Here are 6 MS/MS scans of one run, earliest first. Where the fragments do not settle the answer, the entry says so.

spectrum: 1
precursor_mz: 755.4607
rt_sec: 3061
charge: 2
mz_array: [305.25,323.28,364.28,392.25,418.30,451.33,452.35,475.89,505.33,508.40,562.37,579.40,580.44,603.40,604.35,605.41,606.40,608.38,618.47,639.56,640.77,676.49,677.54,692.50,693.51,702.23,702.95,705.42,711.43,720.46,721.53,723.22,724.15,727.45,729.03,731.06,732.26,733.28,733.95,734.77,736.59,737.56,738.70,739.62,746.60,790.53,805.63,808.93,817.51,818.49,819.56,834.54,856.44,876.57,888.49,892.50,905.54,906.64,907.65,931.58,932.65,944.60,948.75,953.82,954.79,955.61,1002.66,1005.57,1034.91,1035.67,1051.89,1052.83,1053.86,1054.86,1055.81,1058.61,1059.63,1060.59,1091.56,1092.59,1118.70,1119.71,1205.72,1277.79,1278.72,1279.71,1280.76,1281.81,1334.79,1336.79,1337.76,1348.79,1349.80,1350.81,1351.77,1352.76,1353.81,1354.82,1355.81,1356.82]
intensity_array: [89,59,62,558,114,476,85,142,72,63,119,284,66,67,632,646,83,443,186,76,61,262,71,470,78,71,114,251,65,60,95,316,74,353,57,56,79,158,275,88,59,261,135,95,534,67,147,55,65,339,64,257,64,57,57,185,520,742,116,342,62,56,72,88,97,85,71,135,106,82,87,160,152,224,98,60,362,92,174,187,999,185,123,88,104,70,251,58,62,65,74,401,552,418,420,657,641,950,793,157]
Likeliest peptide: [TMTpro]-SILSEAPGK[TMTpro] - 99%
Formula: C55[13C]14H118N12[15N]4O20; Precursor error: +0.6 ppm; Source protein: Mitochondrial ubiquitin ligase activator of NFKB 1 (MUL1, Q969V5); Location: 53-61
Marked peaks: 1118.70 y8, 605.41 y3, 392.25 b1, 746.60 parent-18^2, 905.54 b6, 451.33 y1, 1059.63 b8, 676.49 y4, 834.54 b5, 705.42 b4, 618.47 b3, 892.50 y6, 1119.71 y8+i, 805.63 y5, 1005.57 y7, 1060.59 b8+i, 452.35 y1+i, 606.40 y3+i, 505.33 b2, 1002.66 b7, 817.51 b5-17, 508.40 y2, 364.28 a1, 888.49 b6-17

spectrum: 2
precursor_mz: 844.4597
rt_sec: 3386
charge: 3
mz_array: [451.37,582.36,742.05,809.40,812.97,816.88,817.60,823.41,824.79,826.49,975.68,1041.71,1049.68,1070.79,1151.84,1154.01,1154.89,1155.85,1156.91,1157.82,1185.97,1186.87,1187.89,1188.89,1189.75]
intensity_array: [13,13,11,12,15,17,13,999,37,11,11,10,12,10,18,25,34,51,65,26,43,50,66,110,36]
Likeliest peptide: [TMTpro]-SGTGIAAM[Oxidation]SVMRPEQIMK[TMTpro] - 50%; or [TMTpro]-SGTGIAAMSVM[Oxidation]RPEQIMK[TMTpro] - 40%
These differ only in where the modification sits.
Source protein: V-type proton ATPase 16 kDa proteolipid subunit c (ATP6V0C, P27449); Location: 37-54
Marked peaks (first sequence): 823.41 y4, 1188.89 y7-17, 1187.89 y7-18, 1189.75 y7-17+i

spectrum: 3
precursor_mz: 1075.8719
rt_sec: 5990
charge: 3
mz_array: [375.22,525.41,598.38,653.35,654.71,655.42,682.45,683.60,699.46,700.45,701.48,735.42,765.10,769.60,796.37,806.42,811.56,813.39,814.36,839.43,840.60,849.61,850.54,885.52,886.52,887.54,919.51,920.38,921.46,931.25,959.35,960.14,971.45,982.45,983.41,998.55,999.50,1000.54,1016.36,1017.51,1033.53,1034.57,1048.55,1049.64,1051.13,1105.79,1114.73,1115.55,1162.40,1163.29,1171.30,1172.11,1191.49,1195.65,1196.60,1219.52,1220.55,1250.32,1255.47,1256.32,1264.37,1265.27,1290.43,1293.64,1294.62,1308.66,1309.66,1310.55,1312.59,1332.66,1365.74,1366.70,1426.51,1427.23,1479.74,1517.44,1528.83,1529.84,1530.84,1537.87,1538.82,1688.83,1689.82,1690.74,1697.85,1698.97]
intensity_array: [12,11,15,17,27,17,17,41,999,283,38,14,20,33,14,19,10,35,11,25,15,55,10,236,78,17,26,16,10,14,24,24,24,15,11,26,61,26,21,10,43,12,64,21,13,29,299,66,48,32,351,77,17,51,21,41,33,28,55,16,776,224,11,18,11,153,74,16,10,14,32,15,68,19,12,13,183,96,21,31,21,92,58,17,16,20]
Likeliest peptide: [TMTpro]-GSGGGDALEFLGYC[Carbamidomethyl]PQENALWPNLTVR - 99%
Formula: C137[13C]7H218N36[15N]2O44S; Precursor error: +1.7 ppm; Source protein: ABC-type organic anion transporter ABCA8 (ABCA8, O94911); Location: 1351-1377
Marked peaks: 699.46 y6, 1264.37 b21^2, 1171.30 b20^2, 1114.73 b19^2, 700.45 y6+i, 885.52 y7, 1528.83 b13, 1308.66 b11, 1529.84 b13+i, 1688.83 b14, 886.52 y7+i, 1309.66 b11+i, 1048.55 b9, 1689.82 b14+i, 849.61 y14^2, 1195.65 b10, 769.60 y13^2, 1365.74 b12, 1537.87 y13, 919.51 b8, 998.55 y8, 1196.60 b10+i, 1049.64 b9+i, 1538.82 y13+i, 765.10 b13^2, 1698.97 y14+i, 920.38 b8+i, 1697.85 y14, 1366.70 b12+i

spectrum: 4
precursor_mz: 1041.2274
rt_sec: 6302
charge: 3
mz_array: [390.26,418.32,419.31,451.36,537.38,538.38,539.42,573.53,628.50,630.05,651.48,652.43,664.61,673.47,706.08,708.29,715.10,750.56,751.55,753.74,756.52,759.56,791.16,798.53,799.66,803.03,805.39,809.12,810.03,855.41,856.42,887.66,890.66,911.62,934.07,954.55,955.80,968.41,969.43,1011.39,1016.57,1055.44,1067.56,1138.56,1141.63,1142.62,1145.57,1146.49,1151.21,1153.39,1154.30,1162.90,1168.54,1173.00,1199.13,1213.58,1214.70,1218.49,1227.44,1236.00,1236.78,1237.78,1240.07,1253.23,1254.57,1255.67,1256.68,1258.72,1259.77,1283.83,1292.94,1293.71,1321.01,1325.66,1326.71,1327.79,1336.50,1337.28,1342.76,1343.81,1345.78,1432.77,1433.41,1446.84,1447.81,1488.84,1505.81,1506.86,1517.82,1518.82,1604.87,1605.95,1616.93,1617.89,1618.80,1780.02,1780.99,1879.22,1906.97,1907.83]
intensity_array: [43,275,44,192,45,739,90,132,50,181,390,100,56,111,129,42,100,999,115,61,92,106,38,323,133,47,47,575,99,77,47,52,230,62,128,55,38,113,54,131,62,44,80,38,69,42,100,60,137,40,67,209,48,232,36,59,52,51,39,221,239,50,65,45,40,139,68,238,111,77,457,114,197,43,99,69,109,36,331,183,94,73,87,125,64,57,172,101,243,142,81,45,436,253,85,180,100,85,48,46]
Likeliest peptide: [TMTpro]-IPLQMEELSTAVYSNDDLFISK[TMTpro] - 99%
Formula: C128[13C]14H227N27[15N]4O44S; Precursor error: +1.7 ppm; Source protein: Reticulon-4 (RTN4, Q9NQC3); Location: 828-849
Marked peaks: 750.56 b11-18^2, 538.38 y2, 809.12 b12^2, 1292.94 b20^2, 1616.93 b12, 651.48 y3, 1342.76 y9, 798.53 y4, 418.32 b1, 1617.89 b12+i, 1517.82 b11, 1258.72 b8, 890.66 b13^2, 1236.00 b19^2, 1162.90 b18^2, 451.36 y1, 1343.81 y9+i, 630.05 b8^2, 1780.02 b13, 1505.81 y10, 1518.82 b11+i, 1255.67 y8, 799.66 y4+i, 573.53 b7^2, 934.07 b14^2, 1446.84 b10, 673.47 b9^2, 1259.77 b8+i, 1336.50 b21^2, 759.56 b11^2, 1506.86 y10+i, 652.43 y3+i, 1780.99 b13+i, 1145.57 b7, 1345.78 b9, 756.52 b4, 539.42 y2+i, 1604.87 y11, 1283.83 b20-18^2, 1141.63 y7, 1256.68 y8+i, 1447.81 b10+i, 1016.57 b6, 911.62 y5, 1146.49 b7+i, 1488.84 y10-17, 887.66 b5, 628.50 b3, 803.03 y11^2, 1605.95 y11+i, 419.31 b1+i, 390.26 a1, 1325.66 y9-17, 1142.62 y7+i

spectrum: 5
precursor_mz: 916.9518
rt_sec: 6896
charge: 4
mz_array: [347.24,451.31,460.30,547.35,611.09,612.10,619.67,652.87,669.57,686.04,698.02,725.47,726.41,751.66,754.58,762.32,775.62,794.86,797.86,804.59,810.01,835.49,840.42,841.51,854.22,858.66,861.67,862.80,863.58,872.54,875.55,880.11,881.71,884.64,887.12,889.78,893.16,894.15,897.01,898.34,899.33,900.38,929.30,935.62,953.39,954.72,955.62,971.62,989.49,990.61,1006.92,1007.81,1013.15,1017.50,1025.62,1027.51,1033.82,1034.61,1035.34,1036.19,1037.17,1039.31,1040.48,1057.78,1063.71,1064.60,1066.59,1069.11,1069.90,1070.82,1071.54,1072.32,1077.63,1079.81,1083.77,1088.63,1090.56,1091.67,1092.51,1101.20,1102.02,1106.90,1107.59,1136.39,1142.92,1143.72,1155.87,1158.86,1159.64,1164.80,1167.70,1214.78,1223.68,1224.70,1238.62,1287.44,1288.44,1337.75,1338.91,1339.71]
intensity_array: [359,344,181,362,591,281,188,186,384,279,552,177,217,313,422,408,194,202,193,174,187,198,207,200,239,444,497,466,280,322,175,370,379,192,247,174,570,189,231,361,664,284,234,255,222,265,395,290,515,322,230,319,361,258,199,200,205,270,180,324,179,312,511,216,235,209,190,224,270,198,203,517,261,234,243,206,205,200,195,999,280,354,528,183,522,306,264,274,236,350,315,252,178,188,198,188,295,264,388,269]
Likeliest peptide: [TMTpro]-LETTWMTAVGLSEM[Oxidation]AAEAAYQTGADQASITAR - 99%
Formula: C150[13C]7H251N39[15N]2O55S2; Precursor error: +1.6 ppm; Source protein: Diablo IAP-binding mitochondrial protein (DIABLO, Q9NR28); Location: 153-184
Marked peaks: 1142.92 b19^2, 989.49 y10, 1338.91 b22^2, 547.35 y5 or b2, 898.34 y18^2, 347.24 y3, 1164.80 y23^2, 1036.19 y20^2, 990.61 y10+i, 1167.70 b7, 1288.44 b21^2, 1337.75 b9, 935.62 b5, 1079.81 y21^2, 1090.56 y11, 1071.54 b17^2, 1238.62 b8, 1066.59 b6, 1136.39 y22^2, 460.30 y4

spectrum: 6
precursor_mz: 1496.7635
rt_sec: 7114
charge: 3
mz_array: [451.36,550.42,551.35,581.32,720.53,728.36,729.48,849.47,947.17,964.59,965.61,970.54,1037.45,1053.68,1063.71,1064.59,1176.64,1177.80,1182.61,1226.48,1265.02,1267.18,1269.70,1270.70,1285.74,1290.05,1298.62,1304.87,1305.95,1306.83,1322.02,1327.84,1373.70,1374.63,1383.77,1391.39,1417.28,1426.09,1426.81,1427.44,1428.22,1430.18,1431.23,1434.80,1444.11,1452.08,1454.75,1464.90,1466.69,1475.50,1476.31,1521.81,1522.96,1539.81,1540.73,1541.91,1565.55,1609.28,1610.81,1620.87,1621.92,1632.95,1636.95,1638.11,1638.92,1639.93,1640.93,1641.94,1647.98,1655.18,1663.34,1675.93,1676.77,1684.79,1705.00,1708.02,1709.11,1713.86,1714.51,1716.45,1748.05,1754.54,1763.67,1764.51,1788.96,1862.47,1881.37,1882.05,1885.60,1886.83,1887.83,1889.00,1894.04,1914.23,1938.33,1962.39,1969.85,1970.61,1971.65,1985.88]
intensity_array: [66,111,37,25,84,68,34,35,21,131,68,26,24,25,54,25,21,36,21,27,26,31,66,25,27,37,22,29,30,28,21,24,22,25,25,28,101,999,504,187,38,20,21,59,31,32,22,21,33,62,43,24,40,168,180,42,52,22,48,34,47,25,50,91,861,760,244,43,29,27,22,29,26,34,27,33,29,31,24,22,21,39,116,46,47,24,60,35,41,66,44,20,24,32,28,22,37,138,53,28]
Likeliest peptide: [TMTpro]-EFFPLDESGNVVPSDTNILDTWAAMEELVDEGLVK[TMTpro] - 99%
Formula: C189[13C]14H313N41[15N]4O66S; Precursor error: +2.1 ppm; Source protein: Aldo-keto reductase family 1 member B1 (AKR1B1, P15121); Location: 121-155
Marked peaks: 1426.09 y23^2, 1638.92 b12, 1639.93 b12+i, 1426.81 b23^2, 1540.73 b11+i, 1539.81 b11, 964.59 y6, 550.42 y2, 720.53 y4, 728.36 b3, 965.61 y6+i, 1269.70 b8, 451.36 y1, 1434.80 y10, 1063.71 y7, 1636.95 y12, 551.35 y2+i, 849.47 y5, 1620.87 b12-18, 729.48 b3+i, 581.32 b2, 1053.68 b6, 1270.70 b8+i, 1064.59 y7+i, 1894.04 y14, 1521.81 b11-18, 1182.61 b7

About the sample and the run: Species sampled: Homo sapiens. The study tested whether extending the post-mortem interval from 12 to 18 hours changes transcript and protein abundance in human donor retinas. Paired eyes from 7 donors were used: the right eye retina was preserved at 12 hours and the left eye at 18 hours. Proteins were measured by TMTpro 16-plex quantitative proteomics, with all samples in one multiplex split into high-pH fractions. Conditions of this sample: material: retina (macular punch inferior to fovea); mixed in multiplex: post-mortem interval 12 h and 18 h, 7 donors; fraction: high pH fraction 29% acetonitrile. The peptides come from proteins digested with trypsin. Instrument used: Orbitrap Eclipse. Fragmentation used: CID. The fragment scans are low resolution (about ±0.5 m/z).